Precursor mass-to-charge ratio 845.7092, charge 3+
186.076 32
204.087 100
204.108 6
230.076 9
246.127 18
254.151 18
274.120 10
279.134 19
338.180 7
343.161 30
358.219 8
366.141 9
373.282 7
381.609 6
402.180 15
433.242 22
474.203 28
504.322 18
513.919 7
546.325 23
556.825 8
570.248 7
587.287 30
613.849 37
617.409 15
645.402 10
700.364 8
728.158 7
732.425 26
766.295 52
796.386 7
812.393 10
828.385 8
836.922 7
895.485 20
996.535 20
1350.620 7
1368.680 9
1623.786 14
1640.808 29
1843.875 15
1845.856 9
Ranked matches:
* C(cam)LQN(HexNAc2Hex3)ETYSVLSQAK picked at isotope +2, 0.90
Calculated monoisotopic mass: 2532.1048 Da
Share of listed intensity explained: 47%
Order not shown by the fragments: C1-L2, N4-E5, S11-K14
Fragment assignments: 433.242 y(4), 546.325 y(5), 645.402 y(6), 732.425 y(7), 895.485 y(8), 996.535 y(9), 274.120 b(2), 402.180 b(3), 246.127 a(2), 186.076 HexNAc-H2O oxonium, 204.087 HexNAc oxonium, 366.141 HexHexNAc oxonium, 1640.808 Y0, 1843.875 Y1

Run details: The sample was taken from Mustela nigripes. Semen from wild and captive black-footed ferrets kept on different diets (wild prairie dog diet, control horsemeat diet, vitamin E supplemented diet, carcass diet) was profiled by proteomics and transcriptomics to explore links between diet, captivity and fertility. For proteomics, semen from animals of the same diet group was pooled because protein amounts were small. Recorded for this sample: material: semen (pooled by diet group); method: C18 nanoLC 60 min, Orbitrap Exploris 480, data-dependent acquisition. The protease here was trypsin.